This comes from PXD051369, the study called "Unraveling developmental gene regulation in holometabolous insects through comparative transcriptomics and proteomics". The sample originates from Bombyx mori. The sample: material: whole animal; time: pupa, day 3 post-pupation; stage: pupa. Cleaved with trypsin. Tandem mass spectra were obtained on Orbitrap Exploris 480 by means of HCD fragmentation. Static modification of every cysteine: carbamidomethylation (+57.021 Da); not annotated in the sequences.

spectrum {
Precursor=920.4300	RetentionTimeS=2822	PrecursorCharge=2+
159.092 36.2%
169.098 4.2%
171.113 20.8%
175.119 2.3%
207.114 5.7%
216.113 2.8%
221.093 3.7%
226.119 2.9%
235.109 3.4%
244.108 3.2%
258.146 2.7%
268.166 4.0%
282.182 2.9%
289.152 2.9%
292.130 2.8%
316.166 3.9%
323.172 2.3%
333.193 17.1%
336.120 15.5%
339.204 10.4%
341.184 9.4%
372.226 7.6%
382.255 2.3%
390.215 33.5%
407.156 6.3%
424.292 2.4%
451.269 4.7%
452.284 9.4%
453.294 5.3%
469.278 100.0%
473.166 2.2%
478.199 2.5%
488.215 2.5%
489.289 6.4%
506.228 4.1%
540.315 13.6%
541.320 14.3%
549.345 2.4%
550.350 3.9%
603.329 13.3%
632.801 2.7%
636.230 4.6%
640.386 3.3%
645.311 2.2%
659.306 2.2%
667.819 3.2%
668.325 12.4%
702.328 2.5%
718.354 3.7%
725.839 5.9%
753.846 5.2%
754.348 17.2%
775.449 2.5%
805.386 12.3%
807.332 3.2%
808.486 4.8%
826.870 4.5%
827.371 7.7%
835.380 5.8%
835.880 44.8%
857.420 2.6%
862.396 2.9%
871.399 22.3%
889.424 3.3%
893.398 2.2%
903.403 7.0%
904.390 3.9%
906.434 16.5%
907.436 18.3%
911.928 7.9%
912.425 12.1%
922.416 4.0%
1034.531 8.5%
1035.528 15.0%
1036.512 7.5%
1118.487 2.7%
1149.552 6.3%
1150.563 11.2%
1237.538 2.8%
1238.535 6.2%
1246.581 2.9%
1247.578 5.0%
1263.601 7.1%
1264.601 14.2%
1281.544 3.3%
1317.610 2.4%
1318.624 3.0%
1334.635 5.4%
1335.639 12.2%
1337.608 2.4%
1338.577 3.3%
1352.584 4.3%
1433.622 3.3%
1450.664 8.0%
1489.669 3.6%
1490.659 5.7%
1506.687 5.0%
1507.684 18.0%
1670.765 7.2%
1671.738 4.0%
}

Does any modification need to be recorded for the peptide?
The answer is no.

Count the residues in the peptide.
It has 17 residues.

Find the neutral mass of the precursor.
The value is 1838.845 Da, the product of (m/z − 1.00728) and 2.

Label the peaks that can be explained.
[(333.193, "y2+"), (390.215, "y3+"), (489.289, "y4+"), (603.329, "y5+"), (718.354, "y6+"), (805.386, "y7+"), (906.434, "y8+"), (1034.531, "y9+"), (1149.552, "y10+"), (1263.601, "y11+"), (1334.635, "y12+"), (667.819, "y12++"), (1506.687, "y14+"), (753.846, "y14++"), (835.380, "y15++"), (171.113, "b2+"), (506.228, "b5+"), (1237.538, "b12+"), (1450.664, "b14+"), (1507.684, "b15+"), (1246.581, "y11-NH3+"), (1317.610, "y12-NH3+"), (659.306, "y12-NH3++"), (826.870, "y15-NH3++"), (316.166, "b3-H2O+"), (488.215, "b5-H2O+"), (1433.622, "b14-NH3+"), (1489.669, "b15-H2O+"), (1490.659, "b15-NH3+"), (911.928, "p-NH3++"), (292.130, "int(AYG)"), (336.120, "int(YGD)"), (407.156, "int(AYGD)"), (159.092, "immonium W"), (827.371, "y15-NH3++ iso1"), (907.436, "y8+ iso1"), (912.425, "p-NH3++ iso1"), (1318.624, "y12-NH3+ iso1")]

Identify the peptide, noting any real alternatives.
VAYGDANDKTSDNVGWK (very high, 99%)

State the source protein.
30K protein 9 (692452, H9J4M5), residues 140 to 156.